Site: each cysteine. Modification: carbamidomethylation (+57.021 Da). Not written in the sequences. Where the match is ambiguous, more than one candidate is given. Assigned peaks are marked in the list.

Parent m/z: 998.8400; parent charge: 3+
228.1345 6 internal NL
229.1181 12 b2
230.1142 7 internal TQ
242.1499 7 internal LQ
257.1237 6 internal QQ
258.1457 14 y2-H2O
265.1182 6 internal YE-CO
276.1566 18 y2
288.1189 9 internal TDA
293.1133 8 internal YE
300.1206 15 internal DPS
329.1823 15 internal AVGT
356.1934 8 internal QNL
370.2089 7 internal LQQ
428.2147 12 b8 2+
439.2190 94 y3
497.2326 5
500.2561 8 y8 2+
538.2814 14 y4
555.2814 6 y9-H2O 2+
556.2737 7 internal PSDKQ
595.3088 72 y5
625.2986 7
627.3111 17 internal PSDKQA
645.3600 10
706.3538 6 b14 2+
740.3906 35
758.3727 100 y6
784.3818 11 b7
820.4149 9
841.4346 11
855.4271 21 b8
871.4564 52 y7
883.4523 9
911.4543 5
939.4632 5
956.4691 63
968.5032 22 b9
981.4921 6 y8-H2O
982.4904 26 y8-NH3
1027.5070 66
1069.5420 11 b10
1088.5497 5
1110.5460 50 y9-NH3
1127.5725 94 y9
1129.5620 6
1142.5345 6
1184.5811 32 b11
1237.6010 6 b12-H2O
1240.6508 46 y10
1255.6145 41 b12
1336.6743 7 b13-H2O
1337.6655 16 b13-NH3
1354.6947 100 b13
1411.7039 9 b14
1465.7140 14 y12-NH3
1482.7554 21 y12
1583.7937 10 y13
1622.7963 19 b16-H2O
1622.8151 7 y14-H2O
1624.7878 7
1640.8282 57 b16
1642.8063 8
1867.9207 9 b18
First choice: IDPSDKQALTDAVGTQNLQQIYGVYEK (confidence 0.99)
Precursor mass error: -0.0 ppm | Explained intensity: 82% | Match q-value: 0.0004 | Order taken from the database: I1-D2, P3-Q7, E26-K27

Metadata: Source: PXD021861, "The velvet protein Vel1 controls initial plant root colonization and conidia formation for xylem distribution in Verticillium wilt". The analysed material came from Verticillium dahliae JR2. Mycelium grown 72 h in potato dextrose medium; lysate GFP-Trap pull-down, glycine elution, chloroform-methanol precipitation, RapiGest, trypsin digestion, StageTip cleanup; nanoLC on PepMap C18 50 cm column, Q Exactive HF, HCD, label-free quantification. Experimental condition: strain: JR2; material: mycelium; medium: potato dextrose medium; time: 72 h growth; extract: GFP-Trap affinity pull-down. Protease used: trypsin. Spectra were acquired on Q Exactive HF. Where isotope peaks gave a fragment's charge, it was converted to its singly charged m/z.